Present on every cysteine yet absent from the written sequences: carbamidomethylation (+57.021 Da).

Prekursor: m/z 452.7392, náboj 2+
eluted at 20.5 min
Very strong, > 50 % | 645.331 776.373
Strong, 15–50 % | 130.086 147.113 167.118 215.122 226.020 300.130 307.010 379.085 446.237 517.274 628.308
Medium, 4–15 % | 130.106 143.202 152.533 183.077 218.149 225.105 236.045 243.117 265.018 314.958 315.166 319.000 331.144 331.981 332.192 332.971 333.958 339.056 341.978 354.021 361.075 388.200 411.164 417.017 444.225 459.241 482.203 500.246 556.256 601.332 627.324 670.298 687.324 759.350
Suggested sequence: KMQANNAK (99%)
Modifications: none
Calculated monoisotopic mass: 903.4596 Da
Precursor error: +4.7 ppm
Bond coverage: 7 of 7
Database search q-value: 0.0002
Source protein: Large ribosomal subunit protein eL29 (RPL29, P47914)
Location: 56-63
Taxon: Homo sapiens
Labelled peaks: 130.086 y1-NH3, 147.113 y1, 218.149 y2, 243.117 b2-NH3, 300.130 int ANN, 315.166 y3-NH3, 331.144 int MQA, 332.192 y3, 388.200 b3, 444.225 p-NH3++, 446.237 y4, 459.241 b4, 500.246 y5-NH3, 517.274 y5, 556.256 b5-NH3, 628.308 y6-NH3, 645.331 y6, 670.298 b6-NH3, 687.324 b6, 759.350 y7-NH3, 776.373 y7

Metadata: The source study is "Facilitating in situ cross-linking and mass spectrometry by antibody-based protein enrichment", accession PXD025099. Source organism: Homo sapiens. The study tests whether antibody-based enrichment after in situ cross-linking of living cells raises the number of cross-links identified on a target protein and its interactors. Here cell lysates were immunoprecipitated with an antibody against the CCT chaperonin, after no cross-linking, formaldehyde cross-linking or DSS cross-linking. Sample conditions: treatment: no cross-linker; extract: anti-CCT antibody immunoprecipitation. Enzymatic digestion was performed using trypsin. The fragmentation method was HCD, and the measurements were made on Q Exactive HF.